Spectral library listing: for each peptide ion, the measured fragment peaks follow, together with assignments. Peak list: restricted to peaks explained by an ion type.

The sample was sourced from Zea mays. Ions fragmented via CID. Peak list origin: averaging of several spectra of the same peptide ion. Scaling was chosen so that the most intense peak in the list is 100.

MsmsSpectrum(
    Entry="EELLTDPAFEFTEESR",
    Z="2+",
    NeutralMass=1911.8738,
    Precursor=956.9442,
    mz_values=np.array([1212.538, 701.326, 372.170, 485.253, 586.300, 683.316, 768.342, 568.289, 947.931, 897.382, 1327.567, 827.889, 354.159, 467.242, 259.089, 1428.611, 621.274, 771.345, 520.226, 443.242, 1044.446, 606.769]),
    intensity_values=np.array([100, 92, 62, 58, 50, 49, 40, 39, 39, 37, 33, 33, 32, 30, 28, 27, 26, 22, 21, 20, 20, 20]),
    annotation=["y10", "b6", "b3", "b4", "b5", "b6-H2O", "y6", "b5-H2O", "prec-H2O++", "y7", "y11", "y14++", "b3-H2O", "b4-H2O", "b2", "y12", "y5", "y13++", "y4", "internal LLTD", "y8", "y10++"]
)
Chance of being right: 0.99

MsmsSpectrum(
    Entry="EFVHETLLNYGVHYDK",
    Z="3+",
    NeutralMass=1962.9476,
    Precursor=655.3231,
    mz_values=np.array([718.340, 856.407, 995.443, 838.395, 881.402, 743.323, 562.254, 725.315, 969.492, 649.310, 661.320, 642.277, 425.196, 1083.531, 794.878, 828.415, 498.223, 1108.528, 978.421, 513.237, 844.414, 951.475, 624.266]),
    intensity_values=np.array([100, 78, 70, 69, 64, 56, 54, 43, 34, 33, 24, 24, 24, 24, 23, 19, 18, 16, 16, 16, 15, 13, 13]),
    annotation=["y6", "b7", "y8", "b7-H2O", "y7", "b6", "y4", "b6-H2O", "b8", "prec-H2O+++", "y5", "b5", "y3", "b9", "y13++", "a7", "y8++", "y9", "y8-NH3", "b4", "y14++", "b8-H2O", "b5-H2O"]
)
Chance of being right: 0.99

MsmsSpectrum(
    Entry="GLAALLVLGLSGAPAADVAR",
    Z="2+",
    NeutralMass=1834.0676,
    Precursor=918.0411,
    mz_values=np.array([1084.561, 827.425, 914.457, 638.414, 699.368, 808.518, 539.346, 921.599, 1197.644, 1027.536, 1008.630, 770.401, 610.422, 426.264, 1136.692, 511.353, 1296.707, 313.180]),
    intensity_values=np.array([100, 94, 92, 92, 90, 54, 50, 40, 36, 31, 26, 24, 24, 23, 16, 16, 12, 11]),
    annotation=["y12", "y9", "y10", "b7", "y7", "b9", "b6", "b10", "y13", "y11", "b11", "y8", "a7", "b5", "b13", "a6", "y14", "b4"]
)
Chance of being right: 0.99